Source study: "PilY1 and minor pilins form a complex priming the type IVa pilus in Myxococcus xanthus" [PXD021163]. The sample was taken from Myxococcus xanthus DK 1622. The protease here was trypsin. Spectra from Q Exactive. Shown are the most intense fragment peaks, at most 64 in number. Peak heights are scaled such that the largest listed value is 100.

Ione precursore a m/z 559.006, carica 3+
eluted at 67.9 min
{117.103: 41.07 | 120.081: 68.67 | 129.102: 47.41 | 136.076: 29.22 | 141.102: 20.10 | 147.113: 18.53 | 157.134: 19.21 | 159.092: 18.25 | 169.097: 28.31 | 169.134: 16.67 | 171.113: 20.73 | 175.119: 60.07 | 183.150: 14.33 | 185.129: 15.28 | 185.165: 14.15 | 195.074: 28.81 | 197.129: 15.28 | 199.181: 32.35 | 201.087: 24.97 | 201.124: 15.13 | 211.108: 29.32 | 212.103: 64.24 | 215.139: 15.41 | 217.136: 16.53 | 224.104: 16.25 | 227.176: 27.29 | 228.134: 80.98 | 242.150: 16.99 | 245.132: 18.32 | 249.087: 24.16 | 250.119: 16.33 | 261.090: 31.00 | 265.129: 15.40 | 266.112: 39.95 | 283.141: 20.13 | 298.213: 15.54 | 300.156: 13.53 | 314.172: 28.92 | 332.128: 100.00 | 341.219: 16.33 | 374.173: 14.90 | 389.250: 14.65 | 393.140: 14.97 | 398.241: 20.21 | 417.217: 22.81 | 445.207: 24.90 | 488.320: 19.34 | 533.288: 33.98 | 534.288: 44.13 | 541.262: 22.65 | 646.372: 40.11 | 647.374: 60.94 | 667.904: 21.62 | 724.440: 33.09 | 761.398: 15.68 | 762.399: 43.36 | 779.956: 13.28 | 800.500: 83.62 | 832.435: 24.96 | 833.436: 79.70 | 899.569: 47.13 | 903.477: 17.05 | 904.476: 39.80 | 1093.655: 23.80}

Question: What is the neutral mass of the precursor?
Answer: 1673.996 Da, from (m/z − 1.00728) × 3.

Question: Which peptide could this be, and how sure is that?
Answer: VQLLQGHVGAAIVTLR (prob. 99%)

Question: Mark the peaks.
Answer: 175.119 -> y1, 389.250 -> y3, 488.320 -> y4, 800.500 -> y8, 899.569 -> y9, 1093.655 -> y11, 667.904 -> y13^2+, 724.440 -> y14^2+, 228.134 -> b2, 341.219 -> b3, 779.956 -> y15-17^2+, 211.108 -> b2-17

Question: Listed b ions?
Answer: b2 and b3.